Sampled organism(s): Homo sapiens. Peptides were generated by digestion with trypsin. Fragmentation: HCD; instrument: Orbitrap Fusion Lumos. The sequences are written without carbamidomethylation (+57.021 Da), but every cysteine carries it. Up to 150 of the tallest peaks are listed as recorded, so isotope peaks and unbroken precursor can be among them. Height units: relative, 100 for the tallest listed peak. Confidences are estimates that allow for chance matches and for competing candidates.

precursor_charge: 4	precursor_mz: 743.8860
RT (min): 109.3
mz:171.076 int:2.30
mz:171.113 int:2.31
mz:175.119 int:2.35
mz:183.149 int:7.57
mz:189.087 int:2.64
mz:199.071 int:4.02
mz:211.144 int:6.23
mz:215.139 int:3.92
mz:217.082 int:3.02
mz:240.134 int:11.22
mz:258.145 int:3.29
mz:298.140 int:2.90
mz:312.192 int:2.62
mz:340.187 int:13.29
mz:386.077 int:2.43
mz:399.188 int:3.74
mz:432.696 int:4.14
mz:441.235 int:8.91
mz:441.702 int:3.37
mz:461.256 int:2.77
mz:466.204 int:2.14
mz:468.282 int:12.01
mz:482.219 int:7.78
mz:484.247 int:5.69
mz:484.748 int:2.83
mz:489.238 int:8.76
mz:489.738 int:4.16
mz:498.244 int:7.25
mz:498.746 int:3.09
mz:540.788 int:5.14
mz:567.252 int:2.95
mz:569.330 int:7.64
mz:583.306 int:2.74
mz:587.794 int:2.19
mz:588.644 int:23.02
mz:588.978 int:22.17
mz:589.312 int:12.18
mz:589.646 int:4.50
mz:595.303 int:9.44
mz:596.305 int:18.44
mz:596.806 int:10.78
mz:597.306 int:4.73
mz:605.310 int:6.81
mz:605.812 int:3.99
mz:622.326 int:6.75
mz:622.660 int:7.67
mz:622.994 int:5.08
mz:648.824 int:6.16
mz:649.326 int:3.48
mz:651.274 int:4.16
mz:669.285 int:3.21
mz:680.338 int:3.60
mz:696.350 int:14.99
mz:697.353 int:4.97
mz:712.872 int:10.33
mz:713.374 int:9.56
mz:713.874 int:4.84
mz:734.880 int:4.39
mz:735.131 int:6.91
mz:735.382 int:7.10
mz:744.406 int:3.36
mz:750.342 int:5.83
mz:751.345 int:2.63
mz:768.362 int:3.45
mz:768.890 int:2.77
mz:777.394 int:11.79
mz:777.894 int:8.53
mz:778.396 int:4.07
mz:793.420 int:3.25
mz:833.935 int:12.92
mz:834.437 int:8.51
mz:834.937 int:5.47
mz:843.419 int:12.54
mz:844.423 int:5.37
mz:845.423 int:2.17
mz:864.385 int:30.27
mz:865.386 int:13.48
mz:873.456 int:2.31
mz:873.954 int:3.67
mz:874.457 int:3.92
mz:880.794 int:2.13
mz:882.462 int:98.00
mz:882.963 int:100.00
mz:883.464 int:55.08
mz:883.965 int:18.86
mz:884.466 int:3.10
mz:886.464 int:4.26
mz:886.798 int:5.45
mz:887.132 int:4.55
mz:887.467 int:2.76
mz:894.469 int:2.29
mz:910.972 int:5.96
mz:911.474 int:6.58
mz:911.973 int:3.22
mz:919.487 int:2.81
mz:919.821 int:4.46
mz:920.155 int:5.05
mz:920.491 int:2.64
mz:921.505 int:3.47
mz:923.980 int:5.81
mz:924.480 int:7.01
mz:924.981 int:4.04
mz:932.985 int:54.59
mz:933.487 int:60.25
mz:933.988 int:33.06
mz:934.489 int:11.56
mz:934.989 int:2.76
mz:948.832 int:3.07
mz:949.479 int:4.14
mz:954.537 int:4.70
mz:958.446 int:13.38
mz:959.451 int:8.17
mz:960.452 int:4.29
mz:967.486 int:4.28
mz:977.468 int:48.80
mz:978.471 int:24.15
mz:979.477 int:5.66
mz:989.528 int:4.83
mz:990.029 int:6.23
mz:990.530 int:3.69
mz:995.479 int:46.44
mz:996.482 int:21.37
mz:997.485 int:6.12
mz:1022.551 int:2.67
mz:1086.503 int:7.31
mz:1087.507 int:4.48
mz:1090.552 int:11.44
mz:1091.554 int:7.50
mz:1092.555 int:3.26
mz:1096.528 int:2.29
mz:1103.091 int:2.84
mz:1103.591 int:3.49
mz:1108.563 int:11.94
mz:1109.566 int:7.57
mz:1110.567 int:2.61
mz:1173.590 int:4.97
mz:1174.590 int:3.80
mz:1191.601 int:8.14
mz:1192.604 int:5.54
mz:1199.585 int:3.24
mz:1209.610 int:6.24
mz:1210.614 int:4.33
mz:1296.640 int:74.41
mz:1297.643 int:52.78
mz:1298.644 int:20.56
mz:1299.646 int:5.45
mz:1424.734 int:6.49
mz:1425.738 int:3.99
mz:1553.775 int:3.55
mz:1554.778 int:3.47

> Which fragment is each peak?
175.12: y1 +R | 482.22: y3 +CF | 595.30: y4 +L | 696.35: y5 +T | 843.42: y6 +F | 958.45: y7 +N(deam) | 1086.50: y8 +Q | 1199.59: y9 +L | 1296.64: y10 +P | 648.82: y10++ | 1424.73: y11 +K | 712.87: y11++ | 1553.78: y12 +E | 777.39: y12++ | 833.94: y13++ +L | 882.46: y14++ +P | 588.64: y14+++ | 932.99: y15++ +T | 622.33: y15+++ | 989.53: y16++ +I | 1103.09: y18++ +NL | 886.46: y22+++ | 919.49: y23+++ +V | 217.08: b2 +ES | 669.29: b6 | 441.70: b8++ +VN | 995.48: b9 +L | 498.24: b9++ | 1108.56: b10 +I | 1209.61: b11 +T | 605.31: b11++ | 793.42: b21+++ | 873.46: y14-H2O++ | 873.95: y14-NH3++ | 923.98: y15-H2O++ | 199.07: b2-H2O | 298.14: b3-H2O | 399.19: b4-H2O | 651.27: b6-H2O | 750.34: b7-H2O | 864.39: b8-H2O | 432.70: b8-H2O++ | 977.47: b9-H2O | 489.24: b9-H2O++ | 1090.55: b10-H2O | 1191.60: b11-H2O | 596.31: b11-H2O++ | 189.09: a2 | 967.49: a9 | 183.15: PL-CO internal | 211.14: PL internal | 215.14: IT internal | 240.13: EK-H2O internal | 258.15: EK internal | 312.19: ITP internal | 340.19: PLE internal | 441.24: TPLE internal | 466.20: DHVN internal | 468.28: PLEK internal | 489.74: b9-H2O++ iso1 | 498.75: b9++ iso1 | 588.98: y14+++ iso1 | 589.31: y14+++ iso2 | 589.65: y14+++ iso3 | 596.81: b11-H2O++ iso1 | 597.31: b11-H2O++ iso2 | 605.81: b11++ iso1 | 622.66: y15+++ iso1 | 622.99: y15+++ iso2 | 649.33: y10++ iso1 | 697.35: y5 iso1 | 713.37: y11++ iso1 | 713.87: y11++ iso2 | 751.35: b7-H2O iso1 | 777.89: y12++ iso1 | 778.40: y12++ iso2 | 834.44: y13++ iso1 | 834.94: y13++ iso2 | 844.42: y6 iso1 | 845.42: y6 iso2 | 865.39: b8-H2O iso1 | 874.46: y14-NH3++ iso1 | 882.96: y14++ iso1 | 883.46: y14++ iso2 | 883.97: y14++ iso3 | 886.80: y22+++ iso1 | 887.13: y22+++ iso2 | 887.47: y22+++ iso3 | 919.82: y23+++ iso1 | 920.16: y23+++ iso2 | 920.49: y23+++ iso3 | 924.48: y15-H2O++ iso1 | 924.98: y15-H2O++ iso2 | 933.49: y15++ iso1 | 933.99: y15++ iso2 | 934.49: y15++ iso3 | 959.45: y7 iso1 | 960.45: y7 iso2 | 978.47: b9-H2O iso1 | 979.48: b9-H2O iso2 | 990.03: y16++ iso1 | 990.53: y16++ iso2 | 996.48: b9 iso1 | 997.49: b9 iso2 | 1087.51: y8 iso1 | 1091.55: b10-H2O iso1 | 1092.56: b10-H2O iso2 | 1103.59: y18++ iso1 | 1109.57: b10 iso1 | 1110.57: b10 iso2 | 1192.60: b11-H2O iso1 | 1210.61: b11 iso1 | 1297.64: y10 iso1 | 1298.64: y10 iso2 | 1299.65: y10 iso3 | 1425.74: y11 iso1 | 1554.78: y12 iso1

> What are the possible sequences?
ESVTDHVNLITPLEKPLQN(deam)FTLCFR
Confidence in the match: 98%